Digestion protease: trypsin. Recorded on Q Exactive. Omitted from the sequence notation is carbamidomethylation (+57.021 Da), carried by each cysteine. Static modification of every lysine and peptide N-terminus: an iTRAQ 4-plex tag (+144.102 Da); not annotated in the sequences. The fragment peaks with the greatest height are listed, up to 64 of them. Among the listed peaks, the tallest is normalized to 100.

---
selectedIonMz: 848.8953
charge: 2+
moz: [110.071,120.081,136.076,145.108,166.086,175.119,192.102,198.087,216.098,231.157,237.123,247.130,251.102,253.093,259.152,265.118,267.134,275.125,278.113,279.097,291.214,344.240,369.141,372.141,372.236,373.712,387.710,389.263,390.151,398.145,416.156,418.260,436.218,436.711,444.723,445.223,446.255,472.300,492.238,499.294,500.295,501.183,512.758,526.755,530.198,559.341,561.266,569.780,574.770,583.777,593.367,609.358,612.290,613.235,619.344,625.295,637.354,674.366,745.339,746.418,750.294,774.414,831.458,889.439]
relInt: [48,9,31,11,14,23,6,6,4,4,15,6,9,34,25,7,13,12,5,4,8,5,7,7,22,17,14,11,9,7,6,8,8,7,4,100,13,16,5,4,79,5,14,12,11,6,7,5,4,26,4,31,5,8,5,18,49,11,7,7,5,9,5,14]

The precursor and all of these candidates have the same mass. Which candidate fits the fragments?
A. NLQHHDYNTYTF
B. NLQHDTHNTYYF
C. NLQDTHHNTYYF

Answer: A
Compare the matched b and y ions: 11 for A, 5 for B and 4 for C.

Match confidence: confident
Labelled peaks: {"imm H": 110.071, "imm F": 120.081, "imm Y": 136.076, "cleaved tag": 145.108, "y1+": 166.086, "internal-NT-H2O": 198.087, "internal-NT": 216.098, "a1+": 231.157, "internal-TY-CO": 237.123, "internal-HH-CO": 247.130, "internal-DY-CO": 251.102, "internal-HD": 253.093, "b1+": 259.152, "internal-TY": 265.118, "y2+": 267.134, "internal-HH": 275.125, "internal-YN": 278.113, "internal-DY": 279.097, "a2+": 344.240, "b2+": 372.236, "internal-HHD": 390.151, "internal-HDY": 416.156, "b6-H2O++": 436.218, "b6-NH3++": 436.711, "b6++": 445.223, "a3+": 472.300, "b3+": 500.295, "b7++": 526.755, "internal-HDYN": 530.198, "b8-H2O++": 574.770, "b8++": 583.777, "a4+": 609.358, "b4-H2O+": 619.344, "b9-H2O++": 625.295, "b4+": 637.354, "a5+": 746.418, "b5+": 774.414, "b6+": 889.439}